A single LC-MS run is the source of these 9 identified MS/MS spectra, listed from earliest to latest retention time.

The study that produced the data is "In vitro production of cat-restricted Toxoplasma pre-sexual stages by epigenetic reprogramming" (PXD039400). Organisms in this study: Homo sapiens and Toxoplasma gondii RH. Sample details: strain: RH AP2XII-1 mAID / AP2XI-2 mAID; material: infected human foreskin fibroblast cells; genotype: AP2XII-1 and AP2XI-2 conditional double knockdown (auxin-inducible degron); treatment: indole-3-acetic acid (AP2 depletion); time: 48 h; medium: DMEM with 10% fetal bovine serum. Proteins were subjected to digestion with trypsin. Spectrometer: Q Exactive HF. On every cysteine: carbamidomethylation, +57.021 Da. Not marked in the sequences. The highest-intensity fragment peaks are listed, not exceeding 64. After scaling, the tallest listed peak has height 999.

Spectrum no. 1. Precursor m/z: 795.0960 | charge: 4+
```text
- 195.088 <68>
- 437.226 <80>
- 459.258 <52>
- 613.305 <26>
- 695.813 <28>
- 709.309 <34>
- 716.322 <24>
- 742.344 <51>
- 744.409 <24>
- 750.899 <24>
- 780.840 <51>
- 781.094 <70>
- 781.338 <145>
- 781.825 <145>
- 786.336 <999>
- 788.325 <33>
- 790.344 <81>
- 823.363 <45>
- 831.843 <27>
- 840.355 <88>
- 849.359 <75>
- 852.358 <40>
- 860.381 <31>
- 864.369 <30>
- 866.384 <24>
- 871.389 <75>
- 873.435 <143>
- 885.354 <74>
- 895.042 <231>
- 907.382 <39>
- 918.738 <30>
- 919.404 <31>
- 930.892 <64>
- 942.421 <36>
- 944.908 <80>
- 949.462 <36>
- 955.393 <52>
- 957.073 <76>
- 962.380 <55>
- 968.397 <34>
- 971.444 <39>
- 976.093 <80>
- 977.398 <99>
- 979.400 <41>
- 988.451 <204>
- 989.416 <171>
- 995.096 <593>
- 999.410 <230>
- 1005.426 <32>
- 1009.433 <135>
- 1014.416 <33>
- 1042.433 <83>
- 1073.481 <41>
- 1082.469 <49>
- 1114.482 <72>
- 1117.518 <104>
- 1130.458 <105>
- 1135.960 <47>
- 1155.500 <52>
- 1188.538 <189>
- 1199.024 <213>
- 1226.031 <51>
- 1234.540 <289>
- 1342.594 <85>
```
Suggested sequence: GHGGDASQASEVNRDESYEAEDEREPSQK, high
Peak labels:
195.088  b2
437.226  y7^2
459.258  y4
744.409  y6
780.840  y28^4
781.094  y28^4 isotope
781.338  b9
823.363  y21^3
840.355  b17-H2O^2
849.359  b17^2
873.435  y7
918.738  y24^3
930.892  b18^2
957.073  y25^3
968.397  b27^3
971.444  y8-NH3
976.093  y26^3
979.400  b11-H2O
988.451  y8
995.096  y27^3
1082.469  y18-NH3^2
1117.518  y9
1155.500  y19^2
1188.538  y10
1199.024  y20^2
1226.031  y21-NH3^2
1234.540  y21^2

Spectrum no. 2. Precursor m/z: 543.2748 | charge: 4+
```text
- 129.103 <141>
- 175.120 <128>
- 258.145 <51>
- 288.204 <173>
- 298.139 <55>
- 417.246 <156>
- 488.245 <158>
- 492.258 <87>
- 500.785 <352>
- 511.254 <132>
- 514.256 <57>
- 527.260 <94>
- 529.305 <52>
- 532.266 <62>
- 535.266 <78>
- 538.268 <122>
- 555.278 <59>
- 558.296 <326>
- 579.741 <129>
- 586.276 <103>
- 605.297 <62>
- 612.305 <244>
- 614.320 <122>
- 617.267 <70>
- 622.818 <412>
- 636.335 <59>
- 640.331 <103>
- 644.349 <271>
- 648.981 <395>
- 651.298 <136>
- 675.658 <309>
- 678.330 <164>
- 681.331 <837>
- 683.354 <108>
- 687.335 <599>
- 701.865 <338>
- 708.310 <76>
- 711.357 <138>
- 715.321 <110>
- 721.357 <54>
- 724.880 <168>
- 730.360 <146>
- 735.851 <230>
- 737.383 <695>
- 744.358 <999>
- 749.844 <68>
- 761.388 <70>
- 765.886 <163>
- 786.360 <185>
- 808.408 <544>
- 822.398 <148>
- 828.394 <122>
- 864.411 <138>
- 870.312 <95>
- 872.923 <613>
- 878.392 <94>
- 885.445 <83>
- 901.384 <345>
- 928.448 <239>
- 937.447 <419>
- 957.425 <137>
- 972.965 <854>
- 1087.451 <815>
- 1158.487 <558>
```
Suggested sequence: KPAEEKNEEDVNRVDELR, high
Peak labels:
175.120  y1
258.145  int. EK
288.204  y2
298.139  int. PAE
417.246  y3
500.785  y8^2
511.254  y17^4
514.256  y4-H2O
532.266  y4
555.278  b5
558.296  y9^2
614.320  y5-NH3
622.818  y10^2
648.981  y16^3
678.330  y11-H2O^2
681.331  y17^3
687.335  y11^2
735.851  y12-NH3^2
744.358  y12^2
808.408  y13^2
864.411  y14-NH3^2
872.923  y14^2
928.448  y15-H2O^2
937.447  y15^2
972.965  y16^2

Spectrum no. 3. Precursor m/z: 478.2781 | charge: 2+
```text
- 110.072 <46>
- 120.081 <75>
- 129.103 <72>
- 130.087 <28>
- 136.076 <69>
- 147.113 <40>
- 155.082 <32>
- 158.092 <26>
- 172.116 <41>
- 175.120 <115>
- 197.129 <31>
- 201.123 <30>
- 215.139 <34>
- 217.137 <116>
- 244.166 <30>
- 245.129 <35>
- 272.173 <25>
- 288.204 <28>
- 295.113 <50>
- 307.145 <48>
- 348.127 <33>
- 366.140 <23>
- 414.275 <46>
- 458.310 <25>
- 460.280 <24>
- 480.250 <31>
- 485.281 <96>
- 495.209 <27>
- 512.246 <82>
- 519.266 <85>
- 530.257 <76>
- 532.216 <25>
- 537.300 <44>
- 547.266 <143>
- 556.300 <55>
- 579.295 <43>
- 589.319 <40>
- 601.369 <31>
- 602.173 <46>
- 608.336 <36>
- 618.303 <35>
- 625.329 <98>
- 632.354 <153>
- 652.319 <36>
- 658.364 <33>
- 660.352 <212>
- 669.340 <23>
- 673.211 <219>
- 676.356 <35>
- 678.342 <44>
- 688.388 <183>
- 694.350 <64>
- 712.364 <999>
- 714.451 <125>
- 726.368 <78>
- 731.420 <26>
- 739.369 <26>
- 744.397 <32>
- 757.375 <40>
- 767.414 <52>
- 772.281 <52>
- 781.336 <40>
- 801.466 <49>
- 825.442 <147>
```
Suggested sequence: GPIVEALEK, fairly high
Peak labels:
129.103  y1-H2O
130.087  y1-NH3
147.113  y1
155.082  b2
460.280  y4
589.319  y5
688.388  y6
801.466  y7

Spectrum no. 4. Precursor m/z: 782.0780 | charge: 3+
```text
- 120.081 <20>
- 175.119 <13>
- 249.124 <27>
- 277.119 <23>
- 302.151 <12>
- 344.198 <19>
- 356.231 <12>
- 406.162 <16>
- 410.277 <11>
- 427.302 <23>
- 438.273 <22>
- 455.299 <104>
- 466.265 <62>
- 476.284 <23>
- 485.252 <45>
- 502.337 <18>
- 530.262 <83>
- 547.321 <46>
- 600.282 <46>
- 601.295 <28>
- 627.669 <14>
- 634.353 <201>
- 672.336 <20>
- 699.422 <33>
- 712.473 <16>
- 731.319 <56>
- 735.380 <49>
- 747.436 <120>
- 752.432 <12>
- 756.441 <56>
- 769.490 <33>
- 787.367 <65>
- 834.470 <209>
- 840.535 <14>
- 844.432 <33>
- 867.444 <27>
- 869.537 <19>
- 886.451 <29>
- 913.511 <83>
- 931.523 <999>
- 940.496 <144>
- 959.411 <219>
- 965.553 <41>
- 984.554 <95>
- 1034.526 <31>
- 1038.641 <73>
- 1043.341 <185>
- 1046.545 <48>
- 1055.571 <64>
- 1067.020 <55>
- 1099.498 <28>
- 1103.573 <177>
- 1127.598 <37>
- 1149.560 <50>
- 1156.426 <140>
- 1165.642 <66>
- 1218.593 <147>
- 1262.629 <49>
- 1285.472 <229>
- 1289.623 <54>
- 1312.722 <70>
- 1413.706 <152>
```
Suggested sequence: KNIVPFGLDAADGDPSLSATTVR, high
Peak labels:
120.081  imm. F
175.119  y1
302.151  int. PFG
344.198  int. VPF
356.231  b3
427.302  a4
438.273  b4-NH3
455.299  b4
466.265  y9^2
476.284  y4
530.262  int. PFGLD
547.321  y5
601.295  y12-NH3^2
634.353  y6
699.422  b6
747.436  y7
756.441  b7
834.470  y8
913.511  y9-H2O
931.523  y9
984.554  b9
1046.545  y10
1103.573  y11
1218.593  y12
1413.706  b14

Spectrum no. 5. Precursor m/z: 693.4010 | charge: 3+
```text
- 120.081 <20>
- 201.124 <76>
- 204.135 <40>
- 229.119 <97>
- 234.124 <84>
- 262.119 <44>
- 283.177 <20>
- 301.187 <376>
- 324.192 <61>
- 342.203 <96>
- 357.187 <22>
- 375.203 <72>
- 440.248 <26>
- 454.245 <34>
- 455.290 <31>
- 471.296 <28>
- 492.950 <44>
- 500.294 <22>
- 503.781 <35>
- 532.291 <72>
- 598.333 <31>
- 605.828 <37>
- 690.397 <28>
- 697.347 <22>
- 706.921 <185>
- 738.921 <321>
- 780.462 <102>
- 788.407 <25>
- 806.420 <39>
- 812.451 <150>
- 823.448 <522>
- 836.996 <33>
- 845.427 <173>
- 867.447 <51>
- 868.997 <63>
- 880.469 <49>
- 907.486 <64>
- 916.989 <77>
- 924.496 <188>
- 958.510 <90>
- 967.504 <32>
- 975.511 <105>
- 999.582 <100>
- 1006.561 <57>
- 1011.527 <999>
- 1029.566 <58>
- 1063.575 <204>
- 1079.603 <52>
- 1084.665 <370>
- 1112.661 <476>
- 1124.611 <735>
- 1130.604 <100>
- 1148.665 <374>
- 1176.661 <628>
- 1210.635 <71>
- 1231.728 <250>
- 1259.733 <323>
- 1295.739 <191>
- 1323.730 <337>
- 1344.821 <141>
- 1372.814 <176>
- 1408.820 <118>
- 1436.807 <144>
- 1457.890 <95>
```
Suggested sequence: EVILFPAM[Oxidation]RPQPLVGIPGK, fairly high
Peak labels:
120.081  imm. F
201.124  a2
204.135  y2
229.119  b2
283.177  y3-H2O
301.187  y3
324.192  b3-H2O
342.203  b3
455.290  b4
471.296  y5
690.397  y13^2
706.921  y14-CH4SO^2
738.921  y14^2
780.462  y15-CH4SO^2
812.451  y15^2
836.996  y16-CH4SO^2
868.997  y16^2

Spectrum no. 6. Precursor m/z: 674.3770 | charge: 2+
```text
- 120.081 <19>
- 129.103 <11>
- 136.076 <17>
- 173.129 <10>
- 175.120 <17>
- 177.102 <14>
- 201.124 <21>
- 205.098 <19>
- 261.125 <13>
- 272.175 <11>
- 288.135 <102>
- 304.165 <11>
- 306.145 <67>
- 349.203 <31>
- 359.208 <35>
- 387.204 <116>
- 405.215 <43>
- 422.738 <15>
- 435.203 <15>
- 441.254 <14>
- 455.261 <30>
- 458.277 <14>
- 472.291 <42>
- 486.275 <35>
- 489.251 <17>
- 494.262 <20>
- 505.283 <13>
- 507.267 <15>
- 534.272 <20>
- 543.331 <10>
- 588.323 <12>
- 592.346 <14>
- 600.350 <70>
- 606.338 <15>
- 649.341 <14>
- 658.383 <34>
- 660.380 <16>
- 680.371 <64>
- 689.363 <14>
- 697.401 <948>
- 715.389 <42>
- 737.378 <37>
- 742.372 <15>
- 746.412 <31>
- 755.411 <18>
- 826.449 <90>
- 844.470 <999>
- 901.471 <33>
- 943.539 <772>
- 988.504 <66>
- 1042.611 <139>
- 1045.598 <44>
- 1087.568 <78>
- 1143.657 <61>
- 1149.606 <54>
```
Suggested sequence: GFTVVFPGAPLSR, high
Peak labels:
120.081  imm. F
173.129  int. TV-CO
175.120  y1
177.102  a2
201.124  int. TV
205.098  b2
288.135  b3-H2O
306.145  b3
349.203  y7^2
387.204  b4-H2O
405.215  b4
422.738  y8^2
455.261  y4-NH3
472.291  y4
486.275  b5-H2O
543.331  y5
600.350  y6
680.371  y7-NH3
697.401  y7
844.470  y8
943.539  y9
1042.611  y10
1143.657  y11

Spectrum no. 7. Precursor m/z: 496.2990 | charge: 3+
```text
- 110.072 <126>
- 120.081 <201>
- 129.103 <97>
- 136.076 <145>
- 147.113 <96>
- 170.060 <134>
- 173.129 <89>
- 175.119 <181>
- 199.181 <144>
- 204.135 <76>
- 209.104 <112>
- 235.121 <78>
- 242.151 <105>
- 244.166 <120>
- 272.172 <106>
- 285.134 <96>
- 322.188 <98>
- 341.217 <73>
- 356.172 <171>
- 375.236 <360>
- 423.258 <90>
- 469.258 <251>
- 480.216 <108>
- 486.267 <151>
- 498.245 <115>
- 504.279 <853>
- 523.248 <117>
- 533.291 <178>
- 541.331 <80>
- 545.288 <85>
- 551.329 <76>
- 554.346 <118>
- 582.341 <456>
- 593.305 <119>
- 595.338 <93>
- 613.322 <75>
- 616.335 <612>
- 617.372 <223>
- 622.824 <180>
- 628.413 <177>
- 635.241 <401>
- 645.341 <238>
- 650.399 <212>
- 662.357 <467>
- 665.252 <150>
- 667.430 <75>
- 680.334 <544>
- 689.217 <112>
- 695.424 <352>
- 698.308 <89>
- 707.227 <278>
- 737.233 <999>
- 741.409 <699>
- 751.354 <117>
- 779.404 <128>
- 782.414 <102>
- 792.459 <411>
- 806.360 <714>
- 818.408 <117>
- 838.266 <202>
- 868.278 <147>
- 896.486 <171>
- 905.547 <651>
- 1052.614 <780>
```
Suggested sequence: IIAHFLIQQYLK, high
Peak labels:
110.072  imm. H
120.081  imm. F
129.103  y1-H2O
136.076  imm. Y
147.113  y1
199.181  a2
322.188  int. IAH
356.172  int. AHF
423.258  y3
469.258  int. IAHF
554.346  a5
582.341  b5
595.338  y9^2
662.357  y5-NH3
667.430  a6
695.424  b6
792.459  y6
905.547  y7
1052.614  y8

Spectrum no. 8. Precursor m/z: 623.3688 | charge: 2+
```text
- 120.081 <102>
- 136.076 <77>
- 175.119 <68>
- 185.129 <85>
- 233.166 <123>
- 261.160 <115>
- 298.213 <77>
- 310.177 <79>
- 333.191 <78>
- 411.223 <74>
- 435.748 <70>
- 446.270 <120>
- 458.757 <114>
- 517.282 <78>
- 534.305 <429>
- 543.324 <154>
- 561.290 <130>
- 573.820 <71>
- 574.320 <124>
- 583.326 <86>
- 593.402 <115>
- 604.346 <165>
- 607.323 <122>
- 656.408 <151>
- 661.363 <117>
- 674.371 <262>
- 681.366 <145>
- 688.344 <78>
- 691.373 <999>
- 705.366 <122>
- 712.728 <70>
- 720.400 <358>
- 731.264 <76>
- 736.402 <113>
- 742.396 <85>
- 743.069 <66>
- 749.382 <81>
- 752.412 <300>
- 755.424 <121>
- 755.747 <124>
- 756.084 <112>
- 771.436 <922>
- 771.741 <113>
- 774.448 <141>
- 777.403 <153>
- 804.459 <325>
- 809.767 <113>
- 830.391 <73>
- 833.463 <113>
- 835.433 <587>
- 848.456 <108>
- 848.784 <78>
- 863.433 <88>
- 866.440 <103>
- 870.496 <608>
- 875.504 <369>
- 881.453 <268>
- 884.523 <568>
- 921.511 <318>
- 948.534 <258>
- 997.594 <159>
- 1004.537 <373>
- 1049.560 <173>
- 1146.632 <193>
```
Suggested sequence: ALLLDLTALM[Oxidation]R, fairly high
Peak labels:
175.119  y1
185.129  b2
298.213  b3
543.324  y5-CH4SO
607.323  y5
656.408  y6-CH4SO
720.400  y6
771.436  y7-CH4SO
835.433  y7
884.523  y8-CH4SO
948.534  y8

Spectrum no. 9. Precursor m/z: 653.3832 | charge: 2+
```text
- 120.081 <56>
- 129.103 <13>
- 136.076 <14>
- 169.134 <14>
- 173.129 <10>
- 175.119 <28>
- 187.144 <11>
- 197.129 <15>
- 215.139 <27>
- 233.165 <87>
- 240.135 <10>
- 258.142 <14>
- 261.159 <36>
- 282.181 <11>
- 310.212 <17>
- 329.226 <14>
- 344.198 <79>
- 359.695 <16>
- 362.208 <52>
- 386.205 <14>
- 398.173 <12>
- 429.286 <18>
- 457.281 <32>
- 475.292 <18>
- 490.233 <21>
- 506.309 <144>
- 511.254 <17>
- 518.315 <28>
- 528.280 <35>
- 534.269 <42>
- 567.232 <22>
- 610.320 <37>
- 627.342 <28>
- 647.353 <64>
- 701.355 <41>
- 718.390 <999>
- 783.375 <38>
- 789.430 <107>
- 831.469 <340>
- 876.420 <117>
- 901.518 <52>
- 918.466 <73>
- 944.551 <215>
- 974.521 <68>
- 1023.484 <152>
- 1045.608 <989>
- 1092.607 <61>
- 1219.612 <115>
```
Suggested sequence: FITLLPDAFLR, high
Peak labels:
120.081  imm. F
175.119  y1
187.144  int. IT-CO
197.129  int. IT-H2O
215.139  int. IT
233.165  a2
261.159  b2
344.198  b3-H2O
359.695  y6^2
362.208  b3
457.281  b4-H2O
475.292  b4
506.309  y4
701.355  y6-NH3
718.390  y6
831.469  y7
944.551  y8
1045.608  y9
Probably co-isolated: ISVNNVLPVFDNLMQQK (3+), giving b5 528.280, y4 534.269, b6 627.342, y5 647.353, y7 876.420, y10 1219.612